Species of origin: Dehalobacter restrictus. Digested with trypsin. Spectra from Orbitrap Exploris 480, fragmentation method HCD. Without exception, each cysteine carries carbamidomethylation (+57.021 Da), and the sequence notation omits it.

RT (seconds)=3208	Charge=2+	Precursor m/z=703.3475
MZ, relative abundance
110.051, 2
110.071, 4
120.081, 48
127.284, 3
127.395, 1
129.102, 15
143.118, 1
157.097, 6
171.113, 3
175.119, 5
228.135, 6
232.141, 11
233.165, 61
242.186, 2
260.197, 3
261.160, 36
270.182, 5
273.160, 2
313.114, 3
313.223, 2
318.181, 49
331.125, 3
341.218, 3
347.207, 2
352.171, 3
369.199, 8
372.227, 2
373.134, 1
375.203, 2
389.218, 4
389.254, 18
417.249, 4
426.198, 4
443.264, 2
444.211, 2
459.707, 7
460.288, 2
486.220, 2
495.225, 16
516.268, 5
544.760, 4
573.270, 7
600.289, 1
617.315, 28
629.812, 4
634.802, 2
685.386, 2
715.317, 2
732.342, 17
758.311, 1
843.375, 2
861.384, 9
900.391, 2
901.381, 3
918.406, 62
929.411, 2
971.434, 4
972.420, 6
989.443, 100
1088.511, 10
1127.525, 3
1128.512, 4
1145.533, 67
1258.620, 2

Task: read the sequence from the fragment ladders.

The 2+ precursor ion, m/z 703.3475, has neutral mass 1404.680 Da.

In the y series, reading runs from the C-terminus and begins at water plus a proton (19.018):
y1 175.119: +156.101 = R
y2 232.141: +57.022 = G
y3 369.199: +137.058 = H
y4 516.268: +147.069 = F
y5 617.315: +101.047 = T
y6 732.342: +115.027 = D
y7 861.384: +129.042 = E
y8 918.406: +57.022 = G
y9 989.443: +71.037 = A
y10 1088.511: +99.068 = V
y11 1145.533: +57.022 = G
y12 1258.620: +113.087 = L/I
Beyond the last y ion, up to the whole peptide (MH+): 147.07 = F

b fragments, read from the N-terminus, starting with one proton (1.007):
b2 261.160: +260.153 = a gap that could be F + L/I
b3 318.181: +57.021 = G
b4 417.249: +99.068 = V

The peptide in the match is FLGVAGEDTFHGR, at 1404.679 Da by calculation. The ladders do not distinguish L from I.

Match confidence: high
Assignments: 989.443 -> y9; 1145.533 -> y11; 918.406 -> y8; 233.165 -> a2; 318.181 -> b3; 120.081 -> immonium F; 261.160 -> b2; 617.315 -> y5; 389.254 -> a4; 732.342 -> y6; 495.225 -> y9²⁺; 129.102 -> int. GV-CO; 232.141 -> y2; 1088.511 -> y10; 861.384 -> y7; 369.199 -> y3; 573.270 -> y11²⁺; 459.707 -> y8²⁺; 972.420 -> y9-NH3; 157.097 -> int. GV; 228.135 -> int. GVA; 270.182 -> int. LGV; 516.268 -> y4; 175.119 -> y1; 417.249 -> b4; 629.812 -> y12²⁺; 544.760 -> y10²⁺; 1128.512 -> y11-NH3; 971.434 -> y9-H2O; 110.071 -> immonium H; 341.218 -> int. LGVA; 1127.525 -> y11-H2O; 171.113 -> int. LG; 352.171 -> y3-NH3; 901.381 -> y8-NH3; 900.391 -> y8-H2O; 1258.620 -> y12; 486.220 -> y9-H2O²⁺; 843.375 -> y7-H2O; 715.317 -> y6-NH3; 600.289 -> y5-NH3; 373.134 -> int. AGED; 143.118 -> int. LG-CO